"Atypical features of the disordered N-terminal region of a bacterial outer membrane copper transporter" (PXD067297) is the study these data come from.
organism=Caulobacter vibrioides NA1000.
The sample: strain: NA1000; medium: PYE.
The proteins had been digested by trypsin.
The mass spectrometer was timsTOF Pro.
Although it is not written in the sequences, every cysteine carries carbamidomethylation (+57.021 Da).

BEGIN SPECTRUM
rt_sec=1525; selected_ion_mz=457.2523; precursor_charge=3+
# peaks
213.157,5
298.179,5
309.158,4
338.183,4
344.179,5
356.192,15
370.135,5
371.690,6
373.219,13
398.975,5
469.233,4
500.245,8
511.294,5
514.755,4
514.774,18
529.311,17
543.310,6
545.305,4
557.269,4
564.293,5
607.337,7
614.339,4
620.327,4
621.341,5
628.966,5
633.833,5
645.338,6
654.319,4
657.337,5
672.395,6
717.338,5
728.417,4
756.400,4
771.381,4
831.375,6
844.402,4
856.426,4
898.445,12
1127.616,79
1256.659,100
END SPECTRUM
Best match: IEVLRDDGVPTR
Match confidence: 90%
Modifications: none; Calculated mass: 1368.7361 Da; Precursor mass error: -0.8 ppm; Bonds covered: 5 of 11; Source protein: DUF4139 domain-containing protein (CCNA_01090, A0A0H3C8L8); Taxon: Caulobacter vibrioides
Fragment matches:
298.179: internal-VPT
356.192: y_3-NH3+
373.219: y_3+
500.245: internal-LRDD
511.294: y_5-H2O+
514.774: y_9++
529.311: y_5+
898.445: y_8-NH3+
1127.616: y_10+
1256.659: y_11+